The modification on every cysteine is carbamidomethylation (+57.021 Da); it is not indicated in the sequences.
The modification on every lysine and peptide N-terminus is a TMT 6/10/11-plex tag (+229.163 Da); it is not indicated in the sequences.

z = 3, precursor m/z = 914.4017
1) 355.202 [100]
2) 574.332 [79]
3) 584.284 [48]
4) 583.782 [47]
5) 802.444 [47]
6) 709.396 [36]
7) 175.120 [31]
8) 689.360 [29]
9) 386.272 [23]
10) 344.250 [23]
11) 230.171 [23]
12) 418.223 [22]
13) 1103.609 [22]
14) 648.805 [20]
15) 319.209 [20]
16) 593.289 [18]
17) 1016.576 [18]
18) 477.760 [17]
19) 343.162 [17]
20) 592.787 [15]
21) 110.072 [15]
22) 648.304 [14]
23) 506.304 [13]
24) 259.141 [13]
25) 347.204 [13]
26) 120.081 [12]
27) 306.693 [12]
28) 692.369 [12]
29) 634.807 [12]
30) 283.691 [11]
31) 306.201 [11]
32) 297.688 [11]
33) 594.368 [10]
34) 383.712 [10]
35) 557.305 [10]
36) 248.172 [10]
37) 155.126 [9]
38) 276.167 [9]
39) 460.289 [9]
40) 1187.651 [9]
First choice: RHADGS(ph)FSDEM(ox)S(ph)TILDNLATR
Reliability: 70%
Also possible: RHADGS(ph)FS(ph)DEM(ox)STILDNLATR (20%); RHADGSFS(ph)DEM(ox)S(ph)TILDNLATR (5%)
Protein's organism: Mus musculus
Peak identities (best match):
1) 355.202 [100] (b4++)
2) 574.332 [79] (y5)
3) 584.284 [48] (y10-NH3++ isotope)
4) 583.782 [47] (y10-NH3++)
5) 802.444 [47] (y7)
6) 709.396 [36] (b4)
7) 175.120 [31] (y1)
8) 689.360 [29] (y6)
9) 386.272 [23] (b1)
10) 344.250 [23] (?)
11) 230.171 [23] (tag ion)
12) 418.223 [22] (b6-H3PO4++)
13) 1103.609 [22] (?)
14) 648.805 [20] (?)
15) 319.209 [20] (?)
16) 593.289 [18] (b9-H3PO4++ isotope)
17) 1016.576 [18] (y9)
18) 477.760 [17] (?)
19) 343.162 [17] (int. LDN)
20) 592.787 [15] (b9-H3PO4++)
21) 110.072 [15] (imm H)
22) 648.304 [14] (?)
23) 506.304 [13] (b2-NH3)
24) 259.141 [13] (y2-NH3)
25) 347.204 [13] (y3)
26) 120.081 [12] (imm F)
27) 306.693 [12] (?)
28) 692.369 [12] (b4-NH3)
29) 634.807 [12] (?)
30) 283.691 [11] (?)
31) 306.201 [11] (?)
32) 297.688 [11] (b3++)
33) 594.368 [10] (b3)
34) 383.712 [10] (b5++)
35) 557.305 [10] (y5-NH3)
36) 248.172 [10] (?)
37) 155.126 [9] (?)
38) 276.167 [9] (y2)
39) 460.289 [9] (y4)
40) 1187.651 [9] (?)

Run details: The analysed material came from Mus musculus. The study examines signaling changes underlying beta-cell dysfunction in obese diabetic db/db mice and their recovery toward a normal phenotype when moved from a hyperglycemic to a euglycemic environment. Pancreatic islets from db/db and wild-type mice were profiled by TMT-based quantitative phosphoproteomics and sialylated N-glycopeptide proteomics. Experimental condition: strain: C57BL/6J; material: pancreatic islets.